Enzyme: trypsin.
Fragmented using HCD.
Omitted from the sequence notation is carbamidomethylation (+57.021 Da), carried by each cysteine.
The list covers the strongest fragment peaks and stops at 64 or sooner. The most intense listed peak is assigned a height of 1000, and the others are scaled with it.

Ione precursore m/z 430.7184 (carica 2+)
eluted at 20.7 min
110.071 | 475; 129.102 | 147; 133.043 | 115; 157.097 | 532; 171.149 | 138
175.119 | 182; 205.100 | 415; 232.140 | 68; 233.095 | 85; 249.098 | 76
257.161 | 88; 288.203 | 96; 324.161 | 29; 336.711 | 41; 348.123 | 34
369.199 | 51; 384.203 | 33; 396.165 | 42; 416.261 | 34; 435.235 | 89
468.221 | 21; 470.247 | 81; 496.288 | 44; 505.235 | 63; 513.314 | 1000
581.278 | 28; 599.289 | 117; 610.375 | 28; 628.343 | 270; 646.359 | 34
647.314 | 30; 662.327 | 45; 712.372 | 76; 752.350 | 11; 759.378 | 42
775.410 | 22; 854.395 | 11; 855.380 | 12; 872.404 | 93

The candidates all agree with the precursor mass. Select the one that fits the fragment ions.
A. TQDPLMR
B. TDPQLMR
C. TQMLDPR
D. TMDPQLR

The answer is TMDPQLR, option D. The number of matched b and y ions is 2 for A, 2 for B, 2 for C and 9 for D.

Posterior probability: 99%
Peak assignments:
175.12: y1 +R
288.20: y2 +L
416.26: y3 +Q
513.31: y4 +P
257.16: y4++
628.34: y5 +D
759.38: y6 +M
233.10: b2 +TM
348.12: b3 +D
496.29: y4-NH3
205.10: a2